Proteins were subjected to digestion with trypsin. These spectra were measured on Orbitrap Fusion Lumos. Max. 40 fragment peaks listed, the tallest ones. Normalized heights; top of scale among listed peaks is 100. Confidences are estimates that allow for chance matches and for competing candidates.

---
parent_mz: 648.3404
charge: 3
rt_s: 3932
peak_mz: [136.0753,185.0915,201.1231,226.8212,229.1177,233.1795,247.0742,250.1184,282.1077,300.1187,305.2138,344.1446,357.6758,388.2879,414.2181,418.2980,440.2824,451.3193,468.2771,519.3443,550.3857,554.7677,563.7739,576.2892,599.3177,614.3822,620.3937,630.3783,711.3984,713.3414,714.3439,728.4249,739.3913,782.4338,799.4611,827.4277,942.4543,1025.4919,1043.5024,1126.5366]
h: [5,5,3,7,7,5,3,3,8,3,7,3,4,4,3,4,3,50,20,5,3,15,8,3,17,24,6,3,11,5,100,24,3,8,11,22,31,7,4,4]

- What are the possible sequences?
  [TMTpro]-YMDIDTTANYK[TMTpro]
Confidence in the match: very high, 99%

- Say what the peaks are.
  b3: 714.3439
y1: 451.3193
b5: 942.4543
y2: 614.3822
y3: 728.4249
b4: 827.4277
b1: 468.2771
b2: 599.3177
y4: 799.4611
y3-17: 711.3984
y4-17: 782.4338
b6-18: 1025.4919
internal-DI: 229.1177
whole tag: 305.2138
immonium Y: 136.0753
b6: 1043.5024
b7-18: 1126.5366
internal-DID: 344.1446
a1: 440.2824
internal-DI-28: 201.1231
internal-MD: 247.0742

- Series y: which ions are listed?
  y1, y2, y3 and y4.

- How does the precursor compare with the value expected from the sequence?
  The calculated value is m/z 648.3407, and the resulting error is -0.5 ppm.

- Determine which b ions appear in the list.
  b1, b2, b3, b4, b5 and b6.